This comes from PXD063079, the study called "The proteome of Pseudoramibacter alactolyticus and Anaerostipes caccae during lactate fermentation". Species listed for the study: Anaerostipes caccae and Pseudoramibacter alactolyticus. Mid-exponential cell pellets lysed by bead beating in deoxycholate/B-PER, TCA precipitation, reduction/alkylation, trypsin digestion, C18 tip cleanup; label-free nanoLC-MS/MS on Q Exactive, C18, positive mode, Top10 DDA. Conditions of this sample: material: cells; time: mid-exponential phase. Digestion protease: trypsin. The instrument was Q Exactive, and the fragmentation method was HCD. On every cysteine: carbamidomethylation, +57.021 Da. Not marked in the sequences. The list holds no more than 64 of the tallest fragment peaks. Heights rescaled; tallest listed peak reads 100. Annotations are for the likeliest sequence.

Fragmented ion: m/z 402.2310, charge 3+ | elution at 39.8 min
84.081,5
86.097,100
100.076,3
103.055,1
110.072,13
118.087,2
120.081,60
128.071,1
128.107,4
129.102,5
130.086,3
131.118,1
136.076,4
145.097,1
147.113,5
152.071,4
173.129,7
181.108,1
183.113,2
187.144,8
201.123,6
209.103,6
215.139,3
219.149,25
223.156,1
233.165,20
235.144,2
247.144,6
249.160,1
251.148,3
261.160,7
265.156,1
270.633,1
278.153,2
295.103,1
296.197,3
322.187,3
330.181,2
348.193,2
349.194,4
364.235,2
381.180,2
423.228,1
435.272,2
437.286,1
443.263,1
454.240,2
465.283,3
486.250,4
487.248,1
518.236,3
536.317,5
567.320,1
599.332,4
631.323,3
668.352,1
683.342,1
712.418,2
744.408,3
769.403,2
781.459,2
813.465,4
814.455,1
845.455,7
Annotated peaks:
147.11 → y1 +K
381.18 → y3 +AM[Dioxidation]
518.24 → y4 +H
631.32 → y5 +L
744.41 → y6 +L
845.46 → y7 +T
423.23 → y7²⁺
261.16 → b2 +IF
129.10 → y1-H2O
130.09 → y1-NH3
443.26 → b4-H2O
233.17 → a2
173.13 → VT-CO internal
181.11 → HA-CO internal
183.11 → VT-H2O internal
187.14 → TL-CO internal
201.12 → VT internal
209.10 → HA internal
215.14 → TL internal
219.15 → FV-CO internal
223.16 → LH-CO internal
247.14 → FV internal
251.15 → LH internal
322.19 → LHA internal
330.18 → FVT-H2O internal
348.19 → FVT internal
364.24 → LLH internal
435.27 → LLHA internal
465.28 → TLLH internal
84.08 → imm. K-NH3
86.10 → imm. L/I
110.07 → imm. H
120.08 → imm. F
Best hit: IFVTLLHAM[Dioxidation]K (possible, 40%); or something unlisted (possible, 60%)